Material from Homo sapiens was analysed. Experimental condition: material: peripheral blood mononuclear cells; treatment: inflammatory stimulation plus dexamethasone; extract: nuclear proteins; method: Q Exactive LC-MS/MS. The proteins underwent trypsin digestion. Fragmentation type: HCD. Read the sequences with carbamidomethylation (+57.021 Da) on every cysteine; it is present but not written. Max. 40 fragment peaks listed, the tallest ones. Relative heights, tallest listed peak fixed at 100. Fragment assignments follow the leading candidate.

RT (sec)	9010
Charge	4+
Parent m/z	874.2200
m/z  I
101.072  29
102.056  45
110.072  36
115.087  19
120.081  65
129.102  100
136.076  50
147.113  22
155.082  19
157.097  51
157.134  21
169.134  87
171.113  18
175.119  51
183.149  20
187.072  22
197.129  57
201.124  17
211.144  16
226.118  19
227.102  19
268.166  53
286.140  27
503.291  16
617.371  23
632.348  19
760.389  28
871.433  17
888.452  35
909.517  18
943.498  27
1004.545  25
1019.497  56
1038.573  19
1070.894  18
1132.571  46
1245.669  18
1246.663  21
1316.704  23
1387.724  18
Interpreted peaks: 129.102 a2; 169.134 int(PV-CO); 197.129 int(PV); 1019.497 y8; 268.166 int(PVA); 157.097 b2; 1132.571 y9; 102.056 Imm-E; 888.452 y7; 101.072 Imm-Q; 760.389 y6; 286.140 b3; 1004.545 y26^3+; 1316.704 y11; 187.072 int(GE); 147.113 y1; 1246.663 y10 M+1; 227.102 int(EP); 632.348 y5; 171.113 int(VA); 1387.724 y12; 1245.669 y10; 201.124 y2-NH3; 871.433 y7-NH3; 503.291 y4
Putative peptide: VGEPVALSEEERLKLAQQQAALLMQQEERAK selected as M+1
Match probability: 90%
Modifications: none | Formula: C149H254N44O50S | Monoisotopic mass: 3491.8406 Da | Share of listed intensity explained: 67% | Bond coverage: 13 of 30 | Species: Homo sapiens | Observed mass: 3492.851 Da (M+1 peak) | Order not fixed by the main ion series: V1-G2, P4-V5, A6-Q19, E28-A30